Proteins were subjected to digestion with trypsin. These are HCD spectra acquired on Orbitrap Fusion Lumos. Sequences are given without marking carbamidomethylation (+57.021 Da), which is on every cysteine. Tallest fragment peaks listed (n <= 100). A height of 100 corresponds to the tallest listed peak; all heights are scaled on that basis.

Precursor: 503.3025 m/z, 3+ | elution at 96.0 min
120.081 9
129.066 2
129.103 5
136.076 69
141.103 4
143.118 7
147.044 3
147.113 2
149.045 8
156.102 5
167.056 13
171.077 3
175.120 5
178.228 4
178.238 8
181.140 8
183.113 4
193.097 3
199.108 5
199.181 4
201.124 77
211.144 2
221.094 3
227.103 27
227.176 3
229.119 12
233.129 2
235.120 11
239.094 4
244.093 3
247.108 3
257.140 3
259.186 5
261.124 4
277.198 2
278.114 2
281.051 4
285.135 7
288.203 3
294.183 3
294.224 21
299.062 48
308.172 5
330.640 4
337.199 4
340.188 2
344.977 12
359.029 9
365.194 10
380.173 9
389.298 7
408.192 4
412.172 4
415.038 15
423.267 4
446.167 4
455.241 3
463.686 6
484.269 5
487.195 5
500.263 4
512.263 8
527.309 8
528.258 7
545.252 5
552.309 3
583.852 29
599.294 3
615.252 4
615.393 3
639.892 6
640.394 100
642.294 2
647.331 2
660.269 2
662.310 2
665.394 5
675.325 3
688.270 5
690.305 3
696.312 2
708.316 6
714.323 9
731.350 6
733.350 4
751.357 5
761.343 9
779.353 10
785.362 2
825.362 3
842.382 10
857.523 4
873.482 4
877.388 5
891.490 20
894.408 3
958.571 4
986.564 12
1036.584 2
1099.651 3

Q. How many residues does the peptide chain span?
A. Peptide length = 12 residues.

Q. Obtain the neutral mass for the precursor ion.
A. In daltons, 1506.886, from (m/z − 1.00728) × 3.

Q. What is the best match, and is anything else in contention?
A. DILLR[Label:13C(6)]PELEELR[Label:13C(6)] (confidence 99%)

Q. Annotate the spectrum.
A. y1 = 181.140, a2 = 201.124, b2 = 229.119, y2-NH3 = 277.198, y2 = 294.224, int(PEL) = 340.188, int(LLR[Label:13C(6)]) = 389.298, y3 = 423.267, y8²⁺ = 527.309, y4 = 552.309, y9²⁺ = 583.852, y10²⁺ = 640.394, y5 = 665.394, y7-H2O = 873.482, y7 = 891.490, y8-NH3 = 1036.584

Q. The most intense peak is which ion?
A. m/z 640.394: y10²⁺, the last 10 residues (LLRPELEELR), charge 2+.

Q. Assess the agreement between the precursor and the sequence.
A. Computed m/z 503.3009, giving +3.2 ppm error.

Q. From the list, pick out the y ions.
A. y1, y2, y3, y4, y5, y7, y8, y9 and y10.

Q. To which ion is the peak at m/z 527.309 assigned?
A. It is y8²⁺ at m/z 527.309: the last 8 residues (RPELEELR), charge 2+.